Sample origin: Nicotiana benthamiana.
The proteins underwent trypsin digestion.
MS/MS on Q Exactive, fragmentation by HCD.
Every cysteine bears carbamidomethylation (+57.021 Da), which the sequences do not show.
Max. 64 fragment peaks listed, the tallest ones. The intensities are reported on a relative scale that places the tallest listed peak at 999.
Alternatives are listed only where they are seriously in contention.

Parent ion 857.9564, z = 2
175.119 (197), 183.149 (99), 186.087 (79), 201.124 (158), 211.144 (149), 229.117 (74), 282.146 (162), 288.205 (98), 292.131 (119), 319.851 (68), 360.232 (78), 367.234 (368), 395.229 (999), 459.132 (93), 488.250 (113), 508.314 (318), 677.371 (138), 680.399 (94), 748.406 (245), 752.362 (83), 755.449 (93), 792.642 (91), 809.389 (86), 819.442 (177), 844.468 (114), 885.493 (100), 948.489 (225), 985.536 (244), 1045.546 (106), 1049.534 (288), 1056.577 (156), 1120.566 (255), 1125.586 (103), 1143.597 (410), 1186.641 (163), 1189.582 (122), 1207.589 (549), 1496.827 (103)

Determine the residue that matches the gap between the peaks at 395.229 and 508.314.
A gap of 113.085 fits leucine or isoleucine (L/I), residue mass 113.084.

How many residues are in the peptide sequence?
Residues: 16.

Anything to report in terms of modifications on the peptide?
Yes, specifically cyclisation to pyroglutamate on the N-terminus and oxidation on M13.

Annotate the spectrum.
175.119 = y1 +R, 288.205 = y2 +L, 677.371 = y5 +EM[Oxidation]I, 748.406 = y6 +A, 819.442 = y7 +A, 948.489 = y8 +E, 1049.534 = y9 +T, 1120.566 = y10 +A, 1207.589 = y11 +S, 282.146 = b3 +[Gln->pyro-Glu]-QAV, 395.229 = b4 +L, 508.314 = b5 +L, 985.536 = y9-CH4SO, 1056.577 = y10-CH4SO, 1143.597 = y11-CH4SO, 1189.582 = y11-H2O, 367.234 = a4, 201.124 = int LS

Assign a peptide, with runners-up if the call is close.
* [Gln->pyro-Glu]-QAVLLSATEAAEM[Oxidation]ILR: 0.99

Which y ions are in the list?
y1, y2, y5, y6, y7, y8, y9, y10 and y11.

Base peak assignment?
For m/z 395.229, the assignment is b4: the first 4 residues (QAVL), charge 1+.